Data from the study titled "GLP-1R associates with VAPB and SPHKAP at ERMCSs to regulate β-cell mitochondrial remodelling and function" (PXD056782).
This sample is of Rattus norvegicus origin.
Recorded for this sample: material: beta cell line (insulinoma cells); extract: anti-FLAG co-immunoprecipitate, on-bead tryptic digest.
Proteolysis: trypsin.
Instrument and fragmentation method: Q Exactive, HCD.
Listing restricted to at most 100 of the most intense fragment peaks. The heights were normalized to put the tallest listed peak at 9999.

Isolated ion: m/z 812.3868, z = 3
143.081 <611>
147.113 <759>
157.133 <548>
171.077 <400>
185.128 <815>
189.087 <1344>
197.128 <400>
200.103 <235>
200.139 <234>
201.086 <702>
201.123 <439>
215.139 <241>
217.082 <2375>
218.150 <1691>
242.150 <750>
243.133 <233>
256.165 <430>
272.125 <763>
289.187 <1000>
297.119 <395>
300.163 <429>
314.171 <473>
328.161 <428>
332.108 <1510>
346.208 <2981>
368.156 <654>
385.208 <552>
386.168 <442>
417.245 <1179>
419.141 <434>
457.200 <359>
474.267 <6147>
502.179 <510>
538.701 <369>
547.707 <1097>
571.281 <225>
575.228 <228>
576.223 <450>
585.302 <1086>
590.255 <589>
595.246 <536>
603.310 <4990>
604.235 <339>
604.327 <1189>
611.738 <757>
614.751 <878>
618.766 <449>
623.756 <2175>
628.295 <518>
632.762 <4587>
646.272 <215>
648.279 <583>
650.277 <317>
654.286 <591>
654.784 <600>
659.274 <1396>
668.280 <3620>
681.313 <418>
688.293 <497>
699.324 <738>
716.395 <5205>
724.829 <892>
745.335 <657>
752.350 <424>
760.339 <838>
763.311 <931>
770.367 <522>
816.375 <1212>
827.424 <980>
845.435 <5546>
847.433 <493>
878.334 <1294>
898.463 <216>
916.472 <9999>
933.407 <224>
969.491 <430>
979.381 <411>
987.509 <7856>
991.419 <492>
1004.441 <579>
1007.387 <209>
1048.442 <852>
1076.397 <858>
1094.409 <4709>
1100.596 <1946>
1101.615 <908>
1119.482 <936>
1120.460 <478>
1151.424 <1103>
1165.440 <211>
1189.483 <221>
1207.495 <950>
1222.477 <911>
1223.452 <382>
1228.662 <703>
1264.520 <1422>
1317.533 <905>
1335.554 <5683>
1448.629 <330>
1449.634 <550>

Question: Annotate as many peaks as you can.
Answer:
mz,ion
147.113,y1 +K
218.150,y2 +A
289.187,y3 +A
346.208,y4 +G
417.245,y5 +A
474.267,y6 +G
603.310,y7 +E
716.395,y8 +I
845.435,y9 +E
916.472,y10 +A
987.509,y11 +A
1100.596,y12 +L
1228.662,y14 +GA
217.082,b2 +SE
332.108,b3 +D
419.141,b4 +S
648.279,b6 +TK
763.311,b7 +D
878.334,b8 +D
979.381,b9 +T
1094.409,b10 +D
547.707,b10^2+
1207.495,b11 +L
1264.520,b12 +G
632.762,b12^2+
1335.554,b13 +A
668.280,b13^2+
1448.629,b14 +L
724.829,b14^2+
760.339,b15^2+ +A
200.139,y2-18
201.123,y2-17
585.302,y7-18
827.424,y9-18
898.463,y10-18
969.491,y11-18
502.179,b5-18
1076.397,b10-18
538.701,b10-18^2+
1189.483,b11-18
595.246,b11-18^2+
623.756,b12-18^2+
1317.533,b13-18
659.274,b13-18^2+
189.087,a2
143.081,int(AA)
157.133,int(AL-28)
185.128,int(AL)
200.103,int(AGA)
201.086,int(AE)
215.139,int(EI-28)
242.150,int(LGA)
243.133,int(EI)
256.165,int(ALA)
272.125,int(AAE)
314.171,int(AEI)
385.208,int(LAAE)
1449.634,b14 isotope

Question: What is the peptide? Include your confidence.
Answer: SEDSTKDDTDLGALAAEIEGAGAAK
P(correct): 0.99
Competing matches: -